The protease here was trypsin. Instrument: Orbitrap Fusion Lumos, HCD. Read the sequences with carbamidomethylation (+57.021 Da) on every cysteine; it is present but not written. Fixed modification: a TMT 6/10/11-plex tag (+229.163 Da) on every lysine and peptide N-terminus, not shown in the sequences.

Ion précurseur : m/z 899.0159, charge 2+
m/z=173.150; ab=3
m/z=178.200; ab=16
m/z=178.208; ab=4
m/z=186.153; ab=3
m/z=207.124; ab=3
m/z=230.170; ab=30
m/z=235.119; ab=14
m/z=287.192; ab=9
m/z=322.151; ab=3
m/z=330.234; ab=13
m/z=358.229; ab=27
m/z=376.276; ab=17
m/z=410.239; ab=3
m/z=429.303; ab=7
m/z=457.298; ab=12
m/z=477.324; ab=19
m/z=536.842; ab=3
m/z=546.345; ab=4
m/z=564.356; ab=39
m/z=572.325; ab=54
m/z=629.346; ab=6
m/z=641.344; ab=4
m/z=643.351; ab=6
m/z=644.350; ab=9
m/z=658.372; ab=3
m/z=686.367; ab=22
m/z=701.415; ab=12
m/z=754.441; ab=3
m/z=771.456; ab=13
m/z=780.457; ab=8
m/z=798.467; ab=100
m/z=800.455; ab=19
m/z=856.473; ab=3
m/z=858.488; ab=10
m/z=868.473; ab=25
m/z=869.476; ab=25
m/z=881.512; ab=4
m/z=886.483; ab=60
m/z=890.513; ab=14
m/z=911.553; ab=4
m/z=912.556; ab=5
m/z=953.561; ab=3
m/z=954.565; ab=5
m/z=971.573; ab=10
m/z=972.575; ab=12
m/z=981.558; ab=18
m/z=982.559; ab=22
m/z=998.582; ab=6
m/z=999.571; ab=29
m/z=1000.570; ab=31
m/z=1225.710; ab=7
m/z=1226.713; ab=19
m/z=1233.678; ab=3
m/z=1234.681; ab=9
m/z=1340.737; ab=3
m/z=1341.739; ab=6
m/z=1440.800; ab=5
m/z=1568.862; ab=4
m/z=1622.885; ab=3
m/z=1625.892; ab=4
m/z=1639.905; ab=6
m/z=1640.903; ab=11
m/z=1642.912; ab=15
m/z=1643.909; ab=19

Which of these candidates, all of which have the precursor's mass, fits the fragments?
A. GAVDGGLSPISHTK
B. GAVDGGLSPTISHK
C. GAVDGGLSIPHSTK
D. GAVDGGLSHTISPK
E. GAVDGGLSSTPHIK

C: GAVDGGLSIPHSTK.

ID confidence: 99%
Matched peaks:
207.124	int PH-CO
230.170	intact tag
235.119	int PH
287.192	b1
322.151	int PHS
330.234	a2
358.229	b2
376.276	y1
429.303	a3
457.298	b3
477.324	y2
546.345	y3-H2O
564.356	y3
572.325	b4
629.346	b5
658.372	a6
686.367	b6
701.415	y4
780.457	y5-H2O
798.467	y5
858.488	a8
868.473	b8-H2O
869.476	b8-H2O isotope
886.483	b8
911.553	y6
912.556	y6 isotope
971.573	a9
972.575	a9 isotope
981.558	b9-H2O
982.559	b9-H2O isotope
998.582	y7
999.571	b9
1000.570	b9 isotope
1225.710	y10
1233.678	b11
1340.737	y11